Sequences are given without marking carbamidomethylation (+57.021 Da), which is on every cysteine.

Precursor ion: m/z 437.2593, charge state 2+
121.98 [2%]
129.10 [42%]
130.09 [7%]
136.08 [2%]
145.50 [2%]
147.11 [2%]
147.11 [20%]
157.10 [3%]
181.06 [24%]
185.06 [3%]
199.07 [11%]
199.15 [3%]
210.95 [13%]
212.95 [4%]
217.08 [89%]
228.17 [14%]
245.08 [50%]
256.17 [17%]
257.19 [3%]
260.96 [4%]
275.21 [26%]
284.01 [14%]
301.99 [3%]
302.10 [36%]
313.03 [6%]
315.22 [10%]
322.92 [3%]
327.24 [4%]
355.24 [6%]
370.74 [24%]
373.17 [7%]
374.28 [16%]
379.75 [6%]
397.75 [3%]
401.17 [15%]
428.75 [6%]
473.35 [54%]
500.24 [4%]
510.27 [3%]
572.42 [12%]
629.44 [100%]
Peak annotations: y1 = 147.11 | y2 = 275.21 | y3 = 374.28 | y4 = 473.35 | y5 = 572.42 | y6 = 629.44 | y6²⁺ = 315.22 | y7²⁺ = 379.75 | b2 = 245.08 | b3 = 302.10 | b4 = 401.17 | b5 = 500.24 | y1-H2O = 129.10 | y1-NH3 = 130.09 | y7-H2O²⁺ = 370.74 | a2 = 217.08 | a4 = 373.17 | int GV = 157.10 | int VV = 199.15 | int VK = 228.17 | int GVV = 256.17 | int VVK = 327.24 | int GVVV = 355.24
First choice: DEGVVVKK (prob. 99%)
Modified residues: none | Mass error: +8.4 ppm | Bond coverage: 7 of 7 | Protein: Poly(A)-specific ribonuclease PNLDC1 (PNLDC1, Q8NA58) | Position in protein: 200-207 | Species: Homo sapiens | Residues the ladder does not order: none

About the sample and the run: The sample under study is from Homo sapiens. The proteins were cleaved with trypsin. The technique used to fragment the peptides was HCD.